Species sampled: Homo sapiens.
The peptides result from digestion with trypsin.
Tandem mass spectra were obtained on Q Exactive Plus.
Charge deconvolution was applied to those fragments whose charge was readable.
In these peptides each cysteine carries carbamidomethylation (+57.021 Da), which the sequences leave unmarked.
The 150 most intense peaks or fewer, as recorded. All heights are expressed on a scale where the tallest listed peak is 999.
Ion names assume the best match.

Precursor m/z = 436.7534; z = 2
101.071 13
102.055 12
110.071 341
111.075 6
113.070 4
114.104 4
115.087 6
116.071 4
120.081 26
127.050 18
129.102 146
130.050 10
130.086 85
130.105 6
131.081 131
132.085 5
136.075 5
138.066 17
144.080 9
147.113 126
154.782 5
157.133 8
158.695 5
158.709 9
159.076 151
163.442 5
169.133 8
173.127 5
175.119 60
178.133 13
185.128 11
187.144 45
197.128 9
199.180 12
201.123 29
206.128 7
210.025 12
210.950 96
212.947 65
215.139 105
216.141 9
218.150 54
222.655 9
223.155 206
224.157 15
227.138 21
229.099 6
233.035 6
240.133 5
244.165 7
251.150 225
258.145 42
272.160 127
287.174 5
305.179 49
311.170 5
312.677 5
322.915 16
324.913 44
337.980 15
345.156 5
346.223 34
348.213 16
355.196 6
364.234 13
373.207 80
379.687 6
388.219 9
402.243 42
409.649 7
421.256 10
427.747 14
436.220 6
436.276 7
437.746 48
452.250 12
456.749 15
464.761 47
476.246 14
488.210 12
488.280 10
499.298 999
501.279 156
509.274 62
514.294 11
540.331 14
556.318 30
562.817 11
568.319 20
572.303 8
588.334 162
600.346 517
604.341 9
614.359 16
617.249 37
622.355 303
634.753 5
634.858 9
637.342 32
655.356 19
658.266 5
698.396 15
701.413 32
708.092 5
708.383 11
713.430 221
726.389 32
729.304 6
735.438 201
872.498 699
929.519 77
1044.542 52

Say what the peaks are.
147.113: y1, 218.150: y2, 305.179: y3, 452.250: y4, 509.274: y5, 622.355: y6, 735.438: y7, 251.150: b2, 364.234: b3, 421.256: b4, 568.319: b5, 655.356: b6, 726.389: b7, 129.102: y1-H2O, 130.086: y1-NH3, 201.123: y2-NH3, 287.174: y3-H2O, 604.341: y6-H2O, 346.223: b3-H2O, 637.342: b6-H2O, 708.383: b7-H2O, 223.155: a2, 540.331: a5, 698.396: a7, 427.747: precursor-H2O(2+), 872.498: precursor, 110.071: imm H, 120.081: imm F, 111.075: imm H iso1, 130.105: y1-H2O iso1, 224.157: a2 iso1

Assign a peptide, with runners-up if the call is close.
HLLGFSAK (prob. 99%)

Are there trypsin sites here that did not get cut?
There are none.

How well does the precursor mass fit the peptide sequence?
The expected m/z is 436.7531, making the error +0.8 ppm.

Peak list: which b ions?
b2, b3, b4, b5, b6 and b7.

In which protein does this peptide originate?
Cyclic AMP-dependent transcription factor ATF-6 alpha (ATF6, P18850), residues 417 to 424.